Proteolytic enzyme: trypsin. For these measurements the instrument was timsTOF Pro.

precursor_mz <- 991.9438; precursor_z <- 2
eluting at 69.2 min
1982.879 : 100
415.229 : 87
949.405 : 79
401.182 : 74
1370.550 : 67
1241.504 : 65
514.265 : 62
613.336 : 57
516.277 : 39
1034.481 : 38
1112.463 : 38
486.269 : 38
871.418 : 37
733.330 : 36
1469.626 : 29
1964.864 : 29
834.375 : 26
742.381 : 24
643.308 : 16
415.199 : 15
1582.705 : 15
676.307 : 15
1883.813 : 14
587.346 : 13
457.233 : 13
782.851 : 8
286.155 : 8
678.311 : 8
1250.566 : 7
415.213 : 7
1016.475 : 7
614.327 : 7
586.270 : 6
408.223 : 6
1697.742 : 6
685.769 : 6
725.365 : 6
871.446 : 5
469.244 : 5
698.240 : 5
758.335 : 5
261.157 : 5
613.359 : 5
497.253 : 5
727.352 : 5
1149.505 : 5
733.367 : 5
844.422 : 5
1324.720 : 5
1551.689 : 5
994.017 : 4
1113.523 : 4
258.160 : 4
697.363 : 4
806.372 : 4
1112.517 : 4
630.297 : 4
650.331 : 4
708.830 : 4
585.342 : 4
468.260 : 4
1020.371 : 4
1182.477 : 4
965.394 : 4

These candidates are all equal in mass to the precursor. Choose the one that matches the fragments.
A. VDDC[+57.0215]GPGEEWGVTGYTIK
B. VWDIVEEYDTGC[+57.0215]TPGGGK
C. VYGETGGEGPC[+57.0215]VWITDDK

B, sequence VWDIVEEYDTGC[+57.0215]TPGGGK. In terms of matched b and y ions, the counts are 1 for A, 23 for B and 1 for C.

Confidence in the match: almost certain, 99%
Fragment annotation:
| m/z | ion |
|---|---|
| 1982.879 | prec |
| 415.229 | y5 |
| 949.405 | y10 |
| 401.182 | b3 |
| 1370.550 | y13 |
| 1241.504 | y12 |
| 514.265 | b4 |
| 613.336 | b5 |
| 516.277 | y6 |
| 1034.481 | b8 |
| 1112.463 | y11 |
| 486.269 | a4 |
| 871.418 | b7 |
| 733.330 | y8 |
| 1469.626 | y14 |
| 834.375 | y9 |
| 742.381 | b6 |
| 415.199 | internal WDI |
| 1582.705 | y15 |
| 676.307 | y7 |
| 1883.813 | y17 |
| 782.851 | y15-H2O²⁺ |
| 286.155 | b2 |
| 1250.566 | b10 |
| 1016.475 | b8-H2O |
| 1697.742 | y16 |
| 261.157 | y3 |
| 1149.505 | b9 |
| 258.160 | a2 |
| 585.342 | a5 |